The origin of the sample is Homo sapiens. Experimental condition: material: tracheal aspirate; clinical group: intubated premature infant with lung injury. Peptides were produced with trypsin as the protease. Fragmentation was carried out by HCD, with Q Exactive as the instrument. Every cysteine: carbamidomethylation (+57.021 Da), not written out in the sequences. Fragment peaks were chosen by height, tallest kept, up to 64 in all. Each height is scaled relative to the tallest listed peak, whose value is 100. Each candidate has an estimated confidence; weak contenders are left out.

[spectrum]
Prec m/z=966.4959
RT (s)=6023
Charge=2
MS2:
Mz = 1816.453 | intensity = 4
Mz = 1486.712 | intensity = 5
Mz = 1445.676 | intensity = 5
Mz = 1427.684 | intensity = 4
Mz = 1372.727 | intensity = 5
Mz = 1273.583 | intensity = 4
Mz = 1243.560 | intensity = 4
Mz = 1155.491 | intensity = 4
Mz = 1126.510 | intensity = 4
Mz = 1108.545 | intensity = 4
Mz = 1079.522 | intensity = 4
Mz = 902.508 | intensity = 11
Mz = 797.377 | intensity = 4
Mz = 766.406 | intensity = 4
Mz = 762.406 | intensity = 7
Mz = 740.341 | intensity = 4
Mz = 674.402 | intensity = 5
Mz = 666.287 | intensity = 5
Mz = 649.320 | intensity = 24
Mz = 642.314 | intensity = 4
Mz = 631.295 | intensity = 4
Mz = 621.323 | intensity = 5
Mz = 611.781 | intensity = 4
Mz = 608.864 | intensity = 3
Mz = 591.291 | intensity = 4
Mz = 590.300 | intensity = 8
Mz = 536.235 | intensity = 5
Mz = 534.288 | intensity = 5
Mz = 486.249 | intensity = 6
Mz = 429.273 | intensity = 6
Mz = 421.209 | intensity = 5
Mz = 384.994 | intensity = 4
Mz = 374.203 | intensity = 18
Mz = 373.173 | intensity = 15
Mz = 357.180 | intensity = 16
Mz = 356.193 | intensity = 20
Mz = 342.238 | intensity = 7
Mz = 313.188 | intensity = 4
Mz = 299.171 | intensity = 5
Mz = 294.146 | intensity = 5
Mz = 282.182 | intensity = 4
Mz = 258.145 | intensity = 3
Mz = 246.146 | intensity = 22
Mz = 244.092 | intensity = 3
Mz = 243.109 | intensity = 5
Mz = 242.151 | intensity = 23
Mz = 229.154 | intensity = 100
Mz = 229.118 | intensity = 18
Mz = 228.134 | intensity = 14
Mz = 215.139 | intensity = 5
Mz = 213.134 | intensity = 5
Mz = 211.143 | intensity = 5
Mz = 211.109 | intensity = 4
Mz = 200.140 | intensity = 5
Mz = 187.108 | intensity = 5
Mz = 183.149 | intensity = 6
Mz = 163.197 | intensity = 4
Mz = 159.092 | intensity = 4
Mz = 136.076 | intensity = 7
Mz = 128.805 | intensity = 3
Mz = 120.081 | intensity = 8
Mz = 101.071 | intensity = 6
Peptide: IDSGLYLGSGYFTAIQNL
Match probability: 90%
Calculated mass: 1930.9676 Da; Intensity explained: 41%; Bonds covered: 8 of 17; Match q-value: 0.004; Residues the ladder does not order: I1-D2, S3-G4, G8-A14, N17-L18
Fragment ions:
  101.071 Q immonium
  120.081 F immonium
  136.076 Y immonium
  211.109 b2-H2O+
  228.134 y2-H2O+
  229.118 b2+
  246.146 y2+
  258.145 internal-SGL
  313.188 internal-AIQ
  356.193 y3-H2O+
  357.180 y3-NH3+
  373.173 b4+
  374.203 y3+
  421.209 internal-SGLY
  486.249 b5+
  621.323 a6+
  649.320 b6+
  762.406 b7+
  1108.545 b11-H2O+
  1427.684 b14-H2O+
  1445.676 b14+